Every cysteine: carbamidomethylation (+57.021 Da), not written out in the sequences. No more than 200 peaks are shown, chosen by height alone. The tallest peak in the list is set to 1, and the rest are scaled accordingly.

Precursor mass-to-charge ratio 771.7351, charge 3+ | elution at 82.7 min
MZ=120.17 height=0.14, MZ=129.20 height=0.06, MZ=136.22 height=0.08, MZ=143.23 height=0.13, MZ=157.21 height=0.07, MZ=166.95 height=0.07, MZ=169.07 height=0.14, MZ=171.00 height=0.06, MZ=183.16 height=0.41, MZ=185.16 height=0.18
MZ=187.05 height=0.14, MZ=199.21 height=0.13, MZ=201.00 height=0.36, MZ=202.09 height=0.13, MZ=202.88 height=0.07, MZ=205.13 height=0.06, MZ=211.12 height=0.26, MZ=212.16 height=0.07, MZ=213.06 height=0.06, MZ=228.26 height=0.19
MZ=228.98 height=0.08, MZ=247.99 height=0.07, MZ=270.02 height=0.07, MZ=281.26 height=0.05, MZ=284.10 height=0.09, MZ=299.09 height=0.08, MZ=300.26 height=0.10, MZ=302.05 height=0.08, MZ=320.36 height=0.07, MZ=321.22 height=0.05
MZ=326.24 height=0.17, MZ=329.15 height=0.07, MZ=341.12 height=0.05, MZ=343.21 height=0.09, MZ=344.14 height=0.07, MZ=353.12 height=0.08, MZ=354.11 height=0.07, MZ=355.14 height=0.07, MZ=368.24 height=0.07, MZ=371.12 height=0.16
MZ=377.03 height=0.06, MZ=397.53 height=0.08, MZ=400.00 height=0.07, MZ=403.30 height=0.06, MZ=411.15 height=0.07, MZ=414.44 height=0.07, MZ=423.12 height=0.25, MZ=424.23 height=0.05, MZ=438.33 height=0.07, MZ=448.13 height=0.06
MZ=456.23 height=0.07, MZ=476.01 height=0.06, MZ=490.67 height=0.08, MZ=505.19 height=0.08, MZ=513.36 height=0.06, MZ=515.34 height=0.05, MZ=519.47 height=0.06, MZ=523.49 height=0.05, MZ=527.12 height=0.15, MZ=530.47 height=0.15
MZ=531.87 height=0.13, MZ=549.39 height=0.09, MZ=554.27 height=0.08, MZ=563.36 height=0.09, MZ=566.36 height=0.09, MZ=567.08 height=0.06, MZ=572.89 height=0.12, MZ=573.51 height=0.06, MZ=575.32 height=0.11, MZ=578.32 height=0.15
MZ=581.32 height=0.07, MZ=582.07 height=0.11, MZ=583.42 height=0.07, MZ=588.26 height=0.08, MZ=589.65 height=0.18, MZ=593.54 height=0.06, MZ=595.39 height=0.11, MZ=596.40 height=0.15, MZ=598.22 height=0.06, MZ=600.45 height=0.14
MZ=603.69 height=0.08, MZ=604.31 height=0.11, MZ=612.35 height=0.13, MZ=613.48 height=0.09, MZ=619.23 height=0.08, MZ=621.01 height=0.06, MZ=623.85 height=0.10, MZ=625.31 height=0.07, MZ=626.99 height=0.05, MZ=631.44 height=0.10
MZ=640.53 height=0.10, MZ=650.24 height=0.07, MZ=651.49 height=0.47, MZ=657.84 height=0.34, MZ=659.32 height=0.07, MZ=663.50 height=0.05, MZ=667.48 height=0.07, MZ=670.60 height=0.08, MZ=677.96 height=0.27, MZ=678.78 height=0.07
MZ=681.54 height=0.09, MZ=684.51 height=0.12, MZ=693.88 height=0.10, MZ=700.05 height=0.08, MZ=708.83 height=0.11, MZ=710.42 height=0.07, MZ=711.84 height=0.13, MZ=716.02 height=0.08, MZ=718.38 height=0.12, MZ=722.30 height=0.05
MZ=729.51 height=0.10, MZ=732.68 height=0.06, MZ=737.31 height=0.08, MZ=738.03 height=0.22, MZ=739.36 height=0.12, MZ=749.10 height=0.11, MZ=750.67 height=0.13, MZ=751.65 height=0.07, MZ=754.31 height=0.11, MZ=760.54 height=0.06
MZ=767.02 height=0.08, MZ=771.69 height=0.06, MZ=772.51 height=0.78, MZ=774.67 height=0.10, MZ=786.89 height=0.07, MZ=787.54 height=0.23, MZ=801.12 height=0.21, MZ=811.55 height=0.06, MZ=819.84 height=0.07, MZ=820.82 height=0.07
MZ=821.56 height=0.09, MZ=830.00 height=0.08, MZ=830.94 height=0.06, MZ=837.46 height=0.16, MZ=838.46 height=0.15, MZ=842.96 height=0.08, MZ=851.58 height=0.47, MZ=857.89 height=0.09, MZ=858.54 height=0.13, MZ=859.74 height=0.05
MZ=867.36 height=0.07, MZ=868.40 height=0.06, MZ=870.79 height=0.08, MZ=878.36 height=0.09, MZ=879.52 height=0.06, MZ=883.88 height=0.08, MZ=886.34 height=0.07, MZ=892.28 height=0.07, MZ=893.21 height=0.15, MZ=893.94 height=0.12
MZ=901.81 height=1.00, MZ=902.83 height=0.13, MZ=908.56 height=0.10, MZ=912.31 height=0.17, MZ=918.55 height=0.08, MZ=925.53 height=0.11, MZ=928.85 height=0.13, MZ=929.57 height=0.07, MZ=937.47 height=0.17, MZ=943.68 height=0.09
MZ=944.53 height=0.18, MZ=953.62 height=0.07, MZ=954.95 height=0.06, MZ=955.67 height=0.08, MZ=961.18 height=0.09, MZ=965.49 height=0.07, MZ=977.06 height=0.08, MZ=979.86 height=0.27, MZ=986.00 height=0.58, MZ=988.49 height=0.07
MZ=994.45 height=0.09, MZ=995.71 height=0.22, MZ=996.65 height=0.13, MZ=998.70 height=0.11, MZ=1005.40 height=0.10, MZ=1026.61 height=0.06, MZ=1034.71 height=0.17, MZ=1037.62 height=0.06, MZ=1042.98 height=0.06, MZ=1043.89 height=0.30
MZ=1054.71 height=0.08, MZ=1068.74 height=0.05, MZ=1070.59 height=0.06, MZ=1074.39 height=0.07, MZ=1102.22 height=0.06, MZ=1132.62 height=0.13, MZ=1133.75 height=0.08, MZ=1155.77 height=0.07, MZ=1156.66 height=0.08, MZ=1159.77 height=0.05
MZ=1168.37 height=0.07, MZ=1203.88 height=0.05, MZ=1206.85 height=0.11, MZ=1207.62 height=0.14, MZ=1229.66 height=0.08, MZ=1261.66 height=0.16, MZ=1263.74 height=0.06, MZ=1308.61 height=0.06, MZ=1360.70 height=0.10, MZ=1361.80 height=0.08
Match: EVDPATGAVLVEHSASARPIFF
Estimated confidence: 0.99
Modifications: none
Molecular formula: C105H161N27O32
Mass error: +1.5 ppm
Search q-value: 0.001
Protein's organism: Methylorubrum extorquens
Residues the ladder does not order: E1-V2, P4-A5, T6-L10, S16-P19, I20-F22
What each peak is:
F immonium 120.17
a2+ 201.00
b2-H2O+ 211.12
b2+ 228.98
b11++ 527.12
y11++ 631.44
y19+++ 657.84
y7+ 837.46
y17++ 901.81
y8+ 908.56
b19++ 944.53
b10+ 953.62
y19++ 986.00
y9+ 995.71
y9+ 13C 996.65
y10+ 1132.62
y10+ 13C 1133.75
y11+ 1261.66
y12+ 1360.70
y12+ 13C 1361.80

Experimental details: Sample species: Methylorubrum extorquens PA1. The sample: strain: PA1; material: bacterial cells. Digestion of the proteins employed trypsin. The mass spectrometer used was Orbitrap Fusion, with HCD as the fragmentation method. Fragment tolerance: 0.5 m/z.